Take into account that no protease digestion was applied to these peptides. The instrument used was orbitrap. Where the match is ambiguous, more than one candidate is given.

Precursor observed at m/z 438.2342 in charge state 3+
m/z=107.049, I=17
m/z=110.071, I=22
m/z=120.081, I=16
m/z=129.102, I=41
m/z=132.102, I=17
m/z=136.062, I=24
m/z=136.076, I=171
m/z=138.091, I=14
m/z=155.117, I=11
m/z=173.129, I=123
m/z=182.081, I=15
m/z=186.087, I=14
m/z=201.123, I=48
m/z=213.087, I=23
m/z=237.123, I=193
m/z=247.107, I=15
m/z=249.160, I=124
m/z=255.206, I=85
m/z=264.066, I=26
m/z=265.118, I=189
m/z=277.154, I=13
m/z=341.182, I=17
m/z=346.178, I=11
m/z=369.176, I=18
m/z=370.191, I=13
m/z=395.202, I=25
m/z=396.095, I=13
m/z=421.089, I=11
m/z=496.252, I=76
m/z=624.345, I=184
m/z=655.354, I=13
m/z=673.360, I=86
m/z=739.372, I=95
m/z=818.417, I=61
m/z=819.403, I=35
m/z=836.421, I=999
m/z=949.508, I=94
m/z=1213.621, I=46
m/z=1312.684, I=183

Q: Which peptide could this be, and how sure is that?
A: VTYIPDKTGRY, probability 0.99

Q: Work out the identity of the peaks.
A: {"immonium Y": 136.076, "a2": 173.129, "y1": 182.081, "b2": 201.123, "int. PD": 213.087, "int. TY-CO": 237.123, "int. TY-H2O": 247.107, "int. YI-CO": 249.160, "int. TY": 265.118, "int. YI": 277.154, "int. PDK": 341.182, "b3-H2O": 346.178, "y6^2": 370.191, "y3": 395.202, "y4": 496.252, "y5": 624.345, "int. PDKTGR": 655.354, "y6": 739.372, "y7-H2O": 818.417, "y7-NH3": 819.403, "y7": 836.421, "y8": 949.508, "y10": 1213.621, "p": 1312.684}